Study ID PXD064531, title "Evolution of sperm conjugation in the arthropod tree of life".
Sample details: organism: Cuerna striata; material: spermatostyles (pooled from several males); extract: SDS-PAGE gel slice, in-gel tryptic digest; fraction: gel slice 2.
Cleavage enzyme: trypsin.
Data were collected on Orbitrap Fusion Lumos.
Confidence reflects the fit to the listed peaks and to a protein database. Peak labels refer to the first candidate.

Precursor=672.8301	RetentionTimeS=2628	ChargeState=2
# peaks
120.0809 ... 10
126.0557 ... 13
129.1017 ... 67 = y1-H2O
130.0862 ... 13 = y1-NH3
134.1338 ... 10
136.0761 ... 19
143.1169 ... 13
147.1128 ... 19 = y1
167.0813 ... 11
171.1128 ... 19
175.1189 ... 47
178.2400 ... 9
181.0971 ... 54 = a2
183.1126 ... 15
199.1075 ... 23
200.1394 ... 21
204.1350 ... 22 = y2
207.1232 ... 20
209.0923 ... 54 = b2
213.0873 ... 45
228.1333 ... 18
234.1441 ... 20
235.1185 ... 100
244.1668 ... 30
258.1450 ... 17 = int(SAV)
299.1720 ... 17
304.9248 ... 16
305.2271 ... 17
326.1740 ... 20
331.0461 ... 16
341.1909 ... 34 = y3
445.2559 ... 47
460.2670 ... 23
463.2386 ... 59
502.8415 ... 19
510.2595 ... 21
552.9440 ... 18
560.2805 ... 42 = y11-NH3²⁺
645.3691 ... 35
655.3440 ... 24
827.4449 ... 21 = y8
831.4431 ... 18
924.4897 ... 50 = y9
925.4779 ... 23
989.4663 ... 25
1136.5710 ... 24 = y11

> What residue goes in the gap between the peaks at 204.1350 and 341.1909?
Here the gap is 137.0559, a match for histidine (H) with its residue mass of 137.0589.

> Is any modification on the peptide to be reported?
Yes. Present: cyclisation to pyroglutamate on the N-terminus.

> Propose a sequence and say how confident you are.
[-17.0265]-QPPDPTQSAVHGK
Confidence: 99%

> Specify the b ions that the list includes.
b2.

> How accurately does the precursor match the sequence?
The theoretical m/z is 672.8308, which gives an error of -1.0 ppm.